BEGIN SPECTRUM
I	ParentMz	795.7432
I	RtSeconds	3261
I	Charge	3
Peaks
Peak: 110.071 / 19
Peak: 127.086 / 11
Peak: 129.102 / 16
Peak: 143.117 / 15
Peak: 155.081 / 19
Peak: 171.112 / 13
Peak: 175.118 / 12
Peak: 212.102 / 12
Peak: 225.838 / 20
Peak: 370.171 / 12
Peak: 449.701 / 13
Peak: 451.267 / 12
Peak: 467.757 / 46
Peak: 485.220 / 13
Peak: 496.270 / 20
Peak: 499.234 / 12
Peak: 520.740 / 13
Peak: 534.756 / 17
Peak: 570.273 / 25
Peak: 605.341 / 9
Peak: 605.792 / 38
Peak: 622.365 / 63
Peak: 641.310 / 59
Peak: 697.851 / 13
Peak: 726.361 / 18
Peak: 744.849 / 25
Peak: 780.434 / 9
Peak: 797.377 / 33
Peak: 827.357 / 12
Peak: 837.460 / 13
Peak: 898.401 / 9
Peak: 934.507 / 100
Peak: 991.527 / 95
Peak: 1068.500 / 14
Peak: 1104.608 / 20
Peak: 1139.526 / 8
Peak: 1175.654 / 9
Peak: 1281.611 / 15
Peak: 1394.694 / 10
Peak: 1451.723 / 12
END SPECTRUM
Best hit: VAPSGGAGASGGAGAAAALGPGGTPGPPVR
Conf.: fairly confident, 90%
Could also be: none
PTMs: none | Elemental formula: C101H165N33O34 | Calculated mass: 2384.2197 Da | Precursor error: -5.0 ppm | Share of listed intensity explained: 61% | Cleavages seen: 11 of 29 | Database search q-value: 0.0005 | Protein match: SWI/SNF-related matrix-associated actin-dependent regulator of chromatin subfamily D member 1 (SMARCD1, Q96GM5) | Residues: 10-39 | Measured neutral mass: 2384.208 Da | Specificity: one end was not made by the enzyme | Order not fixed by the main ion series: V1-A2, P3-A15, G23-T24, P25-V29
Interpreted peaks:
ion	m/z
y10	934.51
y11	991.53
y6	622.37
y10++	467.76
y12	1104.61
y11++	496.27
internal GP	155.08
a2	143.12
b18	1281.61
b15	1068.50
b2	171.11
y9	837.46
internal GPG	212.10
y1	175.12
internal PSGGA	370.17
y4-NH3	451.27
b20	1451.72
internal GP-CO	127.09
b19	1394.69
y13	1175.65
y6-NH3	605.34
y8	780.43
b16	1139.53

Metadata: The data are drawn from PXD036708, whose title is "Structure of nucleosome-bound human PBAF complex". This sample is of Homo sapiens origin. Experimental condition: strain: Expi293F; material: purified recombinant PBAF complex bound to acetylated nucleosome; treatment: DSS cross-linking with ADP-BeF3. The proteins underwent trypsin digestion. Instrument = Q Exactive; fragmentation = HCD.